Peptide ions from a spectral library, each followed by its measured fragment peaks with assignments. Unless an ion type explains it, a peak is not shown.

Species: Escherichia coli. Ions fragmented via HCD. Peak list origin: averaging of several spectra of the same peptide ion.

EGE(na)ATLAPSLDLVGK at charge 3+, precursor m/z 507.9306
129.102 64 (y1-H2O)
130.087 36 (y1-NH3)
147.113 38 (y1)
169.061 32 (b2-H2O)
186.124 27 (y2-H2O)
204.135 100 (y2)
303.203 52 (y3)
413.201 32 (internal PSLD)
414.744 47 (y8²⁺)
416.287 36 (y4)
531.318 38 (y5)
595.270 35 (a6)
605.255 41 (b6-H2O)
623.266 32 (b6)
644.399 33 (y6)
666.304 49 (a7)
676.291 62 (b7-H2O)
694.303 40 (b7)
731.431 64 (y7)
828.479 71 (y8)
Posterior probability: 99%

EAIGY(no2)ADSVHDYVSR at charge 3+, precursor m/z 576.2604
136.076 13 (imm(Y))
171.113 12 (internal IG)
173.092 44 (a2)
175.119 39 (y1)
183.077 27 (b2-H2O)
201.087 32 (b2)
238.083 13 (internal GY(no2)-CO)
253.093 12 (internal HD)
262.151 16 (y2)
266.078 15 (internal GY(no2))
296.161 18 (b3-H2O)
388.688 60 (y6²⁺)
481.740 19 (y8²⁺)
524.283 58 (y4)
539.255 14 (y9²⁺)
639.310 65 (y5)
707.306 57 (y12²⁺)
776.370 100 (y6)
875.437 20 (y7)
962.471 22 (y8)
1077.497 13 (y9)
Posterior probability: 99%